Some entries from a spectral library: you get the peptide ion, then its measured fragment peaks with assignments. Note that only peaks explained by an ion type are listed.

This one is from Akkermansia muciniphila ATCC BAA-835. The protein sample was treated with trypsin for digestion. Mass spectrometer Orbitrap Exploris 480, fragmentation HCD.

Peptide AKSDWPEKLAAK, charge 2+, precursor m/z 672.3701
129.102 100 y1-H2O
130.086 6 y1-NH3
147.113 15 y1
159.092 10 imm W
183.113 4 b2-NH3
200.139 32 b2
218.150 15 y2
269.162 4 b3-H2O
287.173 6 b3
289.188 10 y3
389.145 6 internal SDW
402.198 22 b4
402.271 8 y4
471.776 6 y8²⁺
517.242 3 internal KSDW
530.366 9 y5
539.320 7 internal PEKLA
560.284 10 a5
563.796 6 b10²⁺
570.267 3 b5-H2O
572.803 23 y10²⁺
588.277 17 b5
599.315 3 b11²⁺
610.356 15 internal PEKLAA
636.851 17 y11²⁺
659.407 4 y6
663.366 20 precursor-H2O²⁺
756.462 76 y7
814.366 3 b7
942.540 37 y8
1037.542 3 b9-H2O
1055.553 7 b9
1126.590 18 b10
1144.599 67 y10
1197.629 11 b11
Conf.: 99%

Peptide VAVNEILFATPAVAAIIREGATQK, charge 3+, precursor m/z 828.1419
120.081 21 imm F
129.102 28 y1-H2O
143.118 16 a2
147.112 10 y1
169.097 9 internal PA
171.113 38 b2
214.118 12 internal VN
244.093 26 internal NE
270.181 11 b3
320.161 9 internal FAT
332.197 10 internal LFA
343.161 24 internal VNE
357.176 27 internal NEI
414.197 29 internal AVNE
433.246 9 internal LFAT
456.245 11 internal VNEI
496.241 14 b5-NH3
513.265 28 b5
609.326 10 b6-NH3
626.351 16 b6
712.914 94 y14²⁺
763.440 49 y15²⁺
789.428 15 y7
798.957 57 y16²⁺
863.488 11 y17-H2O²⁺
872.493 92 y17²⁺
902.503 13 y8
929.034 100 y18²⁺
985.577 30 y19²⁺
1015.584 12 y9
1050.106 11 y20²⁺
1086.623 21 y10
1107.127 12 y21²⁺
1107.620 20 y21²⁺ iso1
1157.661 39 y11
1256.735 10 y12
1424.823 61 y14
Conf.: 98%